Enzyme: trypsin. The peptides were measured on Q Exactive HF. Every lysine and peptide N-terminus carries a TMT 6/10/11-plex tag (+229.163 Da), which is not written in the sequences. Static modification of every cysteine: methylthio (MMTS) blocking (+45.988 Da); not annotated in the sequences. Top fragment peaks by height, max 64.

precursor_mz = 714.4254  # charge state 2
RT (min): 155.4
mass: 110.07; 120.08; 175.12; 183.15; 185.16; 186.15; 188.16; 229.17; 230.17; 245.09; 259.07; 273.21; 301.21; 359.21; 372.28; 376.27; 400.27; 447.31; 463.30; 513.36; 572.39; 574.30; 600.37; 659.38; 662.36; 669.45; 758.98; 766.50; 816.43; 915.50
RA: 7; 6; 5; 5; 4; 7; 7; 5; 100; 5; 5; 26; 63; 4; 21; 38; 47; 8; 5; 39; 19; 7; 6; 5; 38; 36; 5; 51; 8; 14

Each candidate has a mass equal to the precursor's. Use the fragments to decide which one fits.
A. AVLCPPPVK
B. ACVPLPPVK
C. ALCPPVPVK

A
Matched fragment ions of the b and y series: 9 for A, 4 for B and 3 for C.

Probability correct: 99%
Assigned peaks:
m/z 230.17: whole tag
m/z 273.21: a1
m/z 301.21: b1
m/z 372.28: a2
m/z 376.27: y1
m/z 400.27: b2
m/z 513.36: b3
m/z 572.39: y3
m/z 662.36: b4
m/z 669.45: y4
m/z 766.50: y5
m/z 915.50: y6